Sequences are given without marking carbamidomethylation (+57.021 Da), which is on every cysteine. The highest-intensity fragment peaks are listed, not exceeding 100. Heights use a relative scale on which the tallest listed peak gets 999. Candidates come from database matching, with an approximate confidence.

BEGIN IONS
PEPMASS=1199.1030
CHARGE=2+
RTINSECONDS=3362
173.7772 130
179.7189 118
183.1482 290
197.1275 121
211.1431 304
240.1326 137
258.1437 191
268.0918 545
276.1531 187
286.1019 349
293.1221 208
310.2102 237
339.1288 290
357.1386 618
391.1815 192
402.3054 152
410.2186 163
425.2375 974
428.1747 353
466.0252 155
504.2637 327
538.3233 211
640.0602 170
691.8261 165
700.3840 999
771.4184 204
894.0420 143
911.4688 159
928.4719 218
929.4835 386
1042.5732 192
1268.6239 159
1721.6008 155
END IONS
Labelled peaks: 276.1531 y_2+, 391.1815 y_3+, 504.2637 y_4+, 700.3840 y_6+, 771.4184 y_7+, 929.4835 y_9+, 1042.5732 y_10+, 286.1019 b_2+, 357.1386 b_3+, 428.1747 b_4+, 258.1437 y_2-H2O+, 1268.6239 y_12-NH3+, 268.0918 b_2-H2O+, 339.1288 b_3-H2O+, 183.1482 internal-PI-CO, 197.1275 internal-PV, 211.1431 internal-PI, 240.1326 internal-AAP, 310.2102 internal-PIV, 425.2375 internal-PIVD, 538.3233 internal-PIVDL
Potential peptides:
* [Acetyl]-ENAAPIVDLFQDLGTAPVIDEK (low, 40%)

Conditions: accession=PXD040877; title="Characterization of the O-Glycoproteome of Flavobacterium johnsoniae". The analysed material came from Flavobacterium johnsoniae UW101. The sample: strain: UW101; material: soluble fraction; extract: SDS-PAGE gel bands, trypsin digest. The digesting enzyme was trypsin. Note that the instrument was Orbitrap Fusion Lumos.